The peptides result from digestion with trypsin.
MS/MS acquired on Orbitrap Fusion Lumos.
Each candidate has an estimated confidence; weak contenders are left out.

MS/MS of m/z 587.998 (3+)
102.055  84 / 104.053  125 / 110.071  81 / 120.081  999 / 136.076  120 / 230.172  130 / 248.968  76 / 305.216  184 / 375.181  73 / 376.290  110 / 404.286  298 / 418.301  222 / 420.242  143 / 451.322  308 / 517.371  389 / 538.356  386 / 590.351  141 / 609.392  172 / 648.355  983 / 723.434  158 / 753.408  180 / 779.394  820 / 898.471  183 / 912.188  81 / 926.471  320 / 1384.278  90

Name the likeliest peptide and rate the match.
[+304.2071]-DLDMFINASK[+304.2071] (almost certain)

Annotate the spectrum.
451.322 [y1], 538.356 [y2], 609.392 [y3], 723.434 [y4], 420.242 [b1], 648.355 [b3], 779.394 [b4], 926.471 [b5], 898.471 [a5], 104.053 [imm(M)], 120.081 [imm(F)], 305.216 [cleaved tag]

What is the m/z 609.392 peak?
The ion observed at m/z 609.392 is y3. It represents the last 3 residues (ASK), charge 1+.

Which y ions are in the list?
y1, y2, y3 and y4.